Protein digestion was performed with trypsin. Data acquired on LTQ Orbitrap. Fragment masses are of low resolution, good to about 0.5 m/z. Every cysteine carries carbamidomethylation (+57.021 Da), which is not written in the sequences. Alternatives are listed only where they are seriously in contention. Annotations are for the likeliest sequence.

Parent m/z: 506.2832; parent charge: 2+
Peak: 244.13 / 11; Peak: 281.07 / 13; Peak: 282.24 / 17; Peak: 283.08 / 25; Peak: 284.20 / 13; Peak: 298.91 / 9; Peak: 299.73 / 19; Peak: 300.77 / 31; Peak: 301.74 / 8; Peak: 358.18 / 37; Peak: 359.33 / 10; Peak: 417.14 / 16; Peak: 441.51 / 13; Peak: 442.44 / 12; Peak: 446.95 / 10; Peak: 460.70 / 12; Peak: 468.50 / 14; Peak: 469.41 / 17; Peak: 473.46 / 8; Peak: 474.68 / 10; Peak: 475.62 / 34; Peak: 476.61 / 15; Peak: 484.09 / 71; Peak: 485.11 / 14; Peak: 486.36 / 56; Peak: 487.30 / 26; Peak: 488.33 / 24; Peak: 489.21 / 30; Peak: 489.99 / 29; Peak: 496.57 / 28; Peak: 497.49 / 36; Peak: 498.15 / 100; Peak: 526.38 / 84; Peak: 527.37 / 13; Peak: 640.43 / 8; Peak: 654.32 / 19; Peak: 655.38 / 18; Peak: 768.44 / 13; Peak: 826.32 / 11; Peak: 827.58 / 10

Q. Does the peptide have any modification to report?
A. No reportable modification.

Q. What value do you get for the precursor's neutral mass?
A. 1010.552 Da, calculated as (m/z − 1.00728) × 2.

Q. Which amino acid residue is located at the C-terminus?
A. Lysine, symbol K.

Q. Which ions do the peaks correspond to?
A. 244.13 -> y2 | 469.41 -> y5 | 486.36 -> b6 | 497.49 -> p-H2O^2 | 498.15 -> p-NH3^2 | 526.38 -> y6 | 527.37 -> y6 iso1 | 640.43 -> b8 | 768.44 -> b10

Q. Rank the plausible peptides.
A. GAKGATGPAGPK
Estimated confidence: near certain
Also possible: none

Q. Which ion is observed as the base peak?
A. For m/z 498.15, the assignment is p-NH3^2: the whole peptide after loss of ammonia.

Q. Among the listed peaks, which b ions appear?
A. b6, b8 and b10.

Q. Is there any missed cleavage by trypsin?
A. Yes; the enzyme missed 1, after K3.

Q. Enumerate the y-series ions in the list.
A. y2, y5 and y6.